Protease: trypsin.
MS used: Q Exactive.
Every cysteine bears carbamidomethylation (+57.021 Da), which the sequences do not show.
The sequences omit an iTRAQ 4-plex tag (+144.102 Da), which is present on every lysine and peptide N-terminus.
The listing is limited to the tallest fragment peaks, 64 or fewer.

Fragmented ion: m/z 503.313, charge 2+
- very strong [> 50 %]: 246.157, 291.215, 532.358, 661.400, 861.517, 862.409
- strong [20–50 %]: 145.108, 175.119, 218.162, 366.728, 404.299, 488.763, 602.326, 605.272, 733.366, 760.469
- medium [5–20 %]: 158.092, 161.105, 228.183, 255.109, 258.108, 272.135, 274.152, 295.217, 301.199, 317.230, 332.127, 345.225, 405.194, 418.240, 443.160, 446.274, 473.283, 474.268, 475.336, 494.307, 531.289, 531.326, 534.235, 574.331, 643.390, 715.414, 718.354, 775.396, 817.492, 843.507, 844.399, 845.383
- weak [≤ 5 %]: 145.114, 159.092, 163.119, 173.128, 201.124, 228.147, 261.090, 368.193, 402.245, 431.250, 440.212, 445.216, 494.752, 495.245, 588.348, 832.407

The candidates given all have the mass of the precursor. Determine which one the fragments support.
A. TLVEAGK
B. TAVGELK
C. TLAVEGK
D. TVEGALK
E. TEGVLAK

The answer is TVEGALK, option D.

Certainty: 99%
Labelled peaks: whole tag (145.108), a(1) (218.162), b(1) (246.157), EGA internal (258.108), y(1) (291.215), a(2) (317.230), b(2) (345.225), y(2) (404.299), a(3) (446.274), b(3) (474.268), y(3) (475.336), precursor-H2O++ (494.307), b(4) (531.289), y(4) (532.358), a(5) (574.331), b(5) (602.326), y(5)-H2O (643.390), y(5) (661.400), b(6) (715.414), y(6) (760.469)